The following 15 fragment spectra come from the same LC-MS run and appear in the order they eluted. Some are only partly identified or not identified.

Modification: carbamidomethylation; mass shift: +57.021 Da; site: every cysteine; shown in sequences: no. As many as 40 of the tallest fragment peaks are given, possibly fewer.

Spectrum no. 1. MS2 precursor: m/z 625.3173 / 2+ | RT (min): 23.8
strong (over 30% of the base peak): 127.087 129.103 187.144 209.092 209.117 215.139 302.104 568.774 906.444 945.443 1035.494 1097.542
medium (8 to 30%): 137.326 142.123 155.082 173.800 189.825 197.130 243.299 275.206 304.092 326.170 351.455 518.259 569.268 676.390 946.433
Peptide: LTEDDSSNIKK 95%
Calculated monoisotopic mass: 1248.6198 Da; Explained intensity: 48%; Protein match: DNA polymerase III subunit alpha (BSQ49_06455, A0A3Q8CDC3); Protein positions: 1045-1055
Labelled peaks:
  129.10 y1-H2O
  187.14 a2
  197.13 b2-H2O
  215.14 b2
  275.21 y2
  326.17 b3-H2O
  518.26 y9++
  568.77 y10++
  676.39 y6
  906.44 y8
  1035.49 y9

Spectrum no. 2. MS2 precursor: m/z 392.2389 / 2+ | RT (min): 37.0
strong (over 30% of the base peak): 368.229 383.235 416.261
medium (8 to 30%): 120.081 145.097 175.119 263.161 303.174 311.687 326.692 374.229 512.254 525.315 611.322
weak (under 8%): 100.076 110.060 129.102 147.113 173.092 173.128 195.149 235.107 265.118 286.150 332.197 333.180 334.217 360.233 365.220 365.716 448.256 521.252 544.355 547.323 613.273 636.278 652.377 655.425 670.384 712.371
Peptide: LQPGVAAK 40%
Labelled peaks:
  129.10 y1-H2O
  147.11 y1
  383.24 prec-H2O++
  670.38 y7
Likely also present: ATVM[Oxidation]FAK (2+), giving b2 173.09, y3 365.22, y4 512.25, y5 611.32, y6 712.37

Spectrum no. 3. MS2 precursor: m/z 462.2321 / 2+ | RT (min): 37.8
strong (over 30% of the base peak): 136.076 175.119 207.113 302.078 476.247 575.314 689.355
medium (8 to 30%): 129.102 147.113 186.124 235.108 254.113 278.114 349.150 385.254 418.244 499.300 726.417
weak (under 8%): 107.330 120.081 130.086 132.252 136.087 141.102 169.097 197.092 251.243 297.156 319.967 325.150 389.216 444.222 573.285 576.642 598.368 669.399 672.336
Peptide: FSNSLNNK 35%
Labelled peaks:
  120.08 imm F
  129.10 y1-H2O
  130.09 y1-NH3
  147.11 y1
  207.11 a2
  235.11 b2
  349.15 b3
  575.31 y5
  672.34 y6-NH3
  689.36 y6

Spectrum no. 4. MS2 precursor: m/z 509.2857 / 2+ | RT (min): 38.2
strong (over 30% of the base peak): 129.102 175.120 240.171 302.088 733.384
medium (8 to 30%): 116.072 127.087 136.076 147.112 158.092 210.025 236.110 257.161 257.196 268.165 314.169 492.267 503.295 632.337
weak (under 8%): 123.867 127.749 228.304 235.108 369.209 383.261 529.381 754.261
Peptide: unidentified

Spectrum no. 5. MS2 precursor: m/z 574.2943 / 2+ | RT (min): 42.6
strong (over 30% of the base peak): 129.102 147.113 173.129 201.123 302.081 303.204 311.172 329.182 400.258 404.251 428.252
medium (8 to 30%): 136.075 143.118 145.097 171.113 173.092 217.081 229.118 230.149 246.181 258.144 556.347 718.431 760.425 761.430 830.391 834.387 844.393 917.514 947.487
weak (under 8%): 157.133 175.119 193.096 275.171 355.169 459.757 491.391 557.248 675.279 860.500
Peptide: no reliable match

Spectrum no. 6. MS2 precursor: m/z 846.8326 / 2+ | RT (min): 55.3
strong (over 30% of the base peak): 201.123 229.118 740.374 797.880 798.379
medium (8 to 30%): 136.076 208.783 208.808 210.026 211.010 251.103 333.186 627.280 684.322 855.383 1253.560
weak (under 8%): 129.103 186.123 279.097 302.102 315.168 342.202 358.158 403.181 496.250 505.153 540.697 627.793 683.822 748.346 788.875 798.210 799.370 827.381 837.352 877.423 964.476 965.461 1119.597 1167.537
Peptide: no peptide assigned

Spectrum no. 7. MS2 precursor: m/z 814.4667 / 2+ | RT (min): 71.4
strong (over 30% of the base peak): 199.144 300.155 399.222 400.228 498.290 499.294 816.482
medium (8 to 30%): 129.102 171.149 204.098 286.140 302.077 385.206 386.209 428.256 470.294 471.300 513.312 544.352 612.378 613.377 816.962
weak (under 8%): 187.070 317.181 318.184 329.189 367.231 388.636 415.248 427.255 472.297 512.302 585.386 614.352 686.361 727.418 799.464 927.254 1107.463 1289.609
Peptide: no confident match

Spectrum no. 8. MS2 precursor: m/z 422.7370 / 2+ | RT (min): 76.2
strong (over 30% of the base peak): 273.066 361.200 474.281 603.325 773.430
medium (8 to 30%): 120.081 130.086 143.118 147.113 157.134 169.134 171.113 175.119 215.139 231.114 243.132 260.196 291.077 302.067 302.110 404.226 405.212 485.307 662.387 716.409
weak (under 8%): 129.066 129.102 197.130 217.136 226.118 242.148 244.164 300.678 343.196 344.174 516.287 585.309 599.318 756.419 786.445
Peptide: AGINRDAK 50%
Labelled peaks:
  129.07 b2
  129.10 y1-H2O
  130.09 y1-NH3
  147.11 y1
  242.15 b3
  585.31 y5-H2O
  603.33 y5
  716.41 y6
  773.43 y7

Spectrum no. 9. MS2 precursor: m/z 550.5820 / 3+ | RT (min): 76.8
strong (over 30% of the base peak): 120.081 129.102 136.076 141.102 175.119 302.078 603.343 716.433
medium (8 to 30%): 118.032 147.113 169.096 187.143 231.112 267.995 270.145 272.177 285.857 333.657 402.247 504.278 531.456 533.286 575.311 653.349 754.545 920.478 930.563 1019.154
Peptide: none found

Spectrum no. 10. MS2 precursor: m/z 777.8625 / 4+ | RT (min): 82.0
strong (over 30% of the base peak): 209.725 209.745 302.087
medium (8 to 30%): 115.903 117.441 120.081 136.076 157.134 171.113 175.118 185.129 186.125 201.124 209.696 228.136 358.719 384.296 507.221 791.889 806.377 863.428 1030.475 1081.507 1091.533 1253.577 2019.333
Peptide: unidentified

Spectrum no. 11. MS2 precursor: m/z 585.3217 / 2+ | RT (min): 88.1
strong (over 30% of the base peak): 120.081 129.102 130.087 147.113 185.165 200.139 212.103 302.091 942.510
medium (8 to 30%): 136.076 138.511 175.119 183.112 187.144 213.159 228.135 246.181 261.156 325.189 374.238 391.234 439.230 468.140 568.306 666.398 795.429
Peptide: NLFEFKPFK 95%
Calculated monoisotopic mass: 1168.6281 Da; Explained intensity: 48%; Protein match: Glucosamine-6-phosphate deaminase (nagB, A0A3S6QMI4); Protein positions: 82-90
Labelled peaks:
  120.08 imm F
  129.10 y1-H2O
  130.09 y1-NH3
  147.11 y1
  200.14 a2
  228.14 b2
  325.19 y5-NH3++
  391.23 y3
  666.40 y5
  942.51 y7

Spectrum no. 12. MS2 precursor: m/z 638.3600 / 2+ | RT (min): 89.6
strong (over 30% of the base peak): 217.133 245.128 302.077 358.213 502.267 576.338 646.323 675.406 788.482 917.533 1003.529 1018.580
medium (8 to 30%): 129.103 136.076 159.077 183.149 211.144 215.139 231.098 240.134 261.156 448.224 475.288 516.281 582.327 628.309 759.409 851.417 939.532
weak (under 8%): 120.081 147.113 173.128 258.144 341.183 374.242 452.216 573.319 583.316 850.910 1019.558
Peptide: unknown

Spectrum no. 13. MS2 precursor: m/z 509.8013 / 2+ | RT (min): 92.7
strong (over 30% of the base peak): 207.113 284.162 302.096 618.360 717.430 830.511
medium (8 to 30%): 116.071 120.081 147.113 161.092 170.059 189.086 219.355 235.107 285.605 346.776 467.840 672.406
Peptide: STLVNMILK 90%
Calculated monoisotopic mass: 1017.5893 Da; Explained intensity: 46%; Protein match: UvrABC system protein A (uvrA, A0A3Q8C8Y0); Protein positions: 646-654
Labelled peaks:
  147.11 y1
  161.09 a2
  189.09 b2
  284.16 b3-H2O
  618.36 y5
  717.43 y6
  830.51 y7

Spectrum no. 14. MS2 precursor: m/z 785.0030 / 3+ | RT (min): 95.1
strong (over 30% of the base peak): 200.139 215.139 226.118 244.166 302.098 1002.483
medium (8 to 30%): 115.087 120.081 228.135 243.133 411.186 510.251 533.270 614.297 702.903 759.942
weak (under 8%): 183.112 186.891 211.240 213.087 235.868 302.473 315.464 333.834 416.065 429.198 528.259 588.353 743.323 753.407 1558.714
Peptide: no peptide assigned

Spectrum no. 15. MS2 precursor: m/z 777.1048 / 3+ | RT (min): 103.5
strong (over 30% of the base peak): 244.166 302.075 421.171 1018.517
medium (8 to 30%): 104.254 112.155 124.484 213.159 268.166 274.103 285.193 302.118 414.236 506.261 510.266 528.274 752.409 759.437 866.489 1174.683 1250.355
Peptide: not identified

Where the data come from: The sample: organism: Liquorilactobacillus hordei; strain: TMW 1.1822; material: whole culture cells; treatment: none (single culture); time: 10 hour; medium: water kefir medium. Protein digestion was performed with trypsin. Run on Q Exactive HF, fragmented with HCD.